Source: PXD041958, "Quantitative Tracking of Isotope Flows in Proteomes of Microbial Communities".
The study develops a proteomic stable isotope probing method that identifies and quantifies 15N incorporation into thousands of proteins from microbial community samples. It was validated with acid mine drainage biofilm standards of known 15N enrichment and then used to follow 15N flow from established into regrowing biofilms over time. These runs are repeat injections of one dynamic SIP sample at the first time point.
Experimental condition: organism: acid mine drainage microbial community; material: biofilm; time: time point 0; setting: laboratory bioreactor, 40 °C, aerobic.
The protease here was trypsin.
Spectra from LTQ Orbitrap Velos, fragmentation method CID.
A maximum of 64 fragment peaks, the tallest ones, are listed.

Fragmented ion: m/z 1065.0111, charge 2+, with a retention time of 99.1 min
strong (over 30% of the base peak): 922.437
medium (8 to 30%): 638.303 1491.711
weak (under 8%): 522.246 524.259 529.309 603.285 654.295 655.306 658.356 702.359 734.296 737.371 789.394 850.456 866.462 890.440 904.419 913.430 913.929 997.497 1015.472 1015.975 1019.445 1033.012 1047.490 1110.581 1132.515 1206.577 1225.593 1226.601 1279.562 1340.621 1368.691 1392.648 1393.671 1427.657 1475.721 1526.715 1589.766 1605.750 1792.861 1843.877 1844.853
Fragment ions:
524.259 → y3 +WYR
638.303 → y4 +N
737.371 → y5 +V
850.456 → y6 +L
997.497 → y7 +M[Oxidation]
1110.581 → y8 +L
1225.593 → y9 +D
1340.621 → y10 +D
1427.657 → y11 +S
1526.715 → y12 +V
1843.877 → y15 +PGY
922.437 → y15²⁺
1015.472 → y16²⁺ +W
603.285 → b5
702.359 → b6 +V
789.394 → b7 +S
904.419 → b8 +D
1019.445 → b9 +D
1132.515 → b10 +L
1279.562 → b11 +M[Oxidation]
1392.648 → b12 +L
1491.711 → b13 +V
1605.750 → b14 +N
890.440 → y15-CH4SO²⁺
913.430 → y15-H2O²⁺
913.929 → y15-NH3²⁺
1033.012 → precursor-CH4SO²⁺
1015.975 → y16²⁺+i
1226.601 → y9+i
Call: VWPGYVSDDLM[Oxidation]LVNWYR (99%)
Formula: C100H141N23O27S; Explained intensity: 89%; Precursor neutral mass: 2128.008 Da; Order not fixed by the main ion series: P3-Y5, W15-R17